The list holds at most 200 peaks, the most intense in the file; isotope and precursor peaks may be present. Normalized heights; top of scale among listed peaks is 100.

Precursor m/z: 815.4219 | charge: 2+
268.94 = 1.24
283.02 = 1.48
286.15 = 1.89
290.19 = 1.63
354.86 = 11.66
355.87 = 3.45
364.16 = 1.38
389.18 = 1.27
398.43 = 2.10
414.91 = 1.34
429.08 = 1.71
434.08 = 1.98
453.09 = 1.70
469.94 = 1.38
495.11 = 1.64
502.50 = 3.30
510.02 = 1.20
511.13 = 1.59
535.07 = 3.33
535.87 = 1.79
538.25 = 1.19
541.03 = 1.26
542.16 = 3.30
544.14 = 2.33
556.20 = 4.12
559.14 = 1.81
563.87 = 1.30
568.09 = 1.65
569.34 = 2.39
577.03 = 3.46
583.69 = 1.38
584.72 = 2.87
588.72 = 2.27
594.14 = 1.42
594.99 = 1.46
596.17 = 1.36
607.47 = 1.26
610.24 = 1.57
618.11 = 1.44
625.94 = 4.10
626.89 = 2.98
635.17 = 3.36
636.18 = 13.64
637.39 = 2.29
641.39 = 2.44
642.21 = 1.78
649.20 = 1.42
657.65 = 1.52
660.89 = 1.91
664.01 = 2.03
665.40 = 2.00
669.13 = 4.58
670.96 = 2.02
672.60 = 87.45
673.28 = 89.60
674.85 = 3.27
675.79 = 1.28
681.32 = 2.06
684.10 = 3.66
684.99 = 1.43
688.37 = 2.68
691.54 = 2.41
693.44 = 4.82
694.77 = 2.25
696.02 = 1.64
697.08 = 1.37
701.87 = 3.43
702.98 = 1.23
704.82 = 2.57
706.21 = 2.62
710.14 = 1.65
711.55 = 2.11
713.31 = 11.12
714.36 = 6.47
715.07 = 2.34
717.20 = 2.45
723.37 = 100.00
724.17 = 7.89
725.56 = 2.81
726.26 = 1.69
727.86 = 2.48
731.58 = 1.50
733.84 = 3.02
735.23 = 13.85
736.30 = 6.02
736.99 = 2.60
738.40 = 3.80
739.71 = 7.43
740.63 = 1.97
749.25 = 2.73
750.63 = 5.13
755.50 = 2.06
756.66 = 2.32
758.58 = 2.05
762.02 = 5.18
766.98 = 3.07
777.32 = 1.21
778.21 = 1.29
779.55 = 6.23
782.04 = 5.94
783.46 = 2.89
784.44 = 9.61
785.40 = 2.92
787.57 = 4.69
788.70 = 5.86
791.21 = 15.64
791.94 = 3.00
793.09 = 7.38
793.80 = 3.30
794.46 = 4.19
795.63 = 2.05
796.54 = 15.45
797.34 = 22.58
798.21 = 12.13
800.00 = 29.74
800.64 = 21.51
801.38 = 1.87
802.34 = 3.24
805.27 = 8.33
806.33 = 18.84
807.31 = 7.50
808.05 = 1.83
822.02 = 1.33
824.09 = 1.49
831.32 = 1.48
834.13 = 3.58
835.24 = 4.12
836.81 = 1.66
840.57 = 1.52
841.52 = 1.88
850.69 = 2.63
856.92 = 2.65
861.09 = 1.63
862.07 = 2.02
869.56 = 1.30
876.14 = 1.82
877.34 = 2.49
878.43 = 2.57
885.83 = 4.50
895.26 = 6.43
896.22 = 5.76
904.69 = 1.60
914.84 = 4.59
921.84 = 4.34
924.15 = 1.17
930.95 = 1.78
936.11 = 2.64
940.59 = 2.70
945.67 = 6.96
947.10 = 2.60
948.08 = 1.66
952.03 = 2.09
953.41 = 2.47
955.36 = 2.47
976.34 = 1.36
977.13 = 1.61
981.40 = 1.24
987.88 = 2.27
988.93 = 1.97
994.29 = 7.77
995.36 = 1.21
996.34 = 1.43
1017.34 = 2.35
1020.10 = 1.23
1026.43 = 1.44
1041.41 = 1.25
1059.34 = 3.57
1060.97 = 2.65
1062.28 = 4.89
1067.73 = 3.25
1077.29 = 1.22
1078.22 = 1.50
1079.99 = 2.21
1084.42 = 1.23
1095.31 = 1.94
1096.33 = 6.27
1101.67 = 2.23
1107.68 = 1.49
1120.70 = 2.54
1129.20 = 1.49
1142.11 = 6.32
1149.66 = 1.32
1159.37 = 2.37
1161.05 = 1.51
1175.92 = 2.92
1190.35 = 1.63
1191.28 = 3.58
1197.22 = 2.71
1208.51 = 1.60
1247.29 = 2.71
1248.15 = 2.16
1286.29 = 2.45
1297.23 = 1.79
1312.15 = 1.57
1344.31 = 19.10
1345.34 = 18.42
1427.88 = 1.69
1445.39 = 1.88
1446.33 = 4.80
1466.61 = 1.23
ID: AITPGQDIVVTTDDGK
Confidence in the match: confident
Modified residues: none
Elemental formula: C69H116N18O27
Mass error: +2.2 ppm
Explained intensity: 31%
Cleavages seen: 6 of 15
Source protein: Aconitate hydratase (KP509_20G029300, A0A8T2SEQ8)
Protein positions: 939-954
Organism: Ceratopteris richardii
Precursor neutral mass: 1628.829 Da
Fragment assignments:
- 535.07: y5+
- 636.18: y6+
- 735.23: y7+
- 1344.31: y13+
- 673.28: y13++
- 723.37: y14++
- 796.54: b8+
- 895.26: b9+
- 717.20: y7-H2O+
- 877.34: b9-H2O+
- 878.43: b9-NH3+
- 806.33: p-H2O++
- 736.30: y7+ isotope
- 1345.34: y13+ isotope

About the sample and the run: The biological source of the sample is Ceratopteris richardii. Native protein complexes of fern (Ceratopteris richardii) frond extract were separated by size exclusion chromatography to profile co-fractionating proteins. Runs are consecutive fractions of a single separation, with no treatment comparison. The sample: run type: fraction series; material: frond extract; extract: native extract, size exclusion chromatography. The proteins underwent trypsin digestion. For these measurements the instrument was Orbitrap Fusion. Fragment tolerance: 0.5 m/z.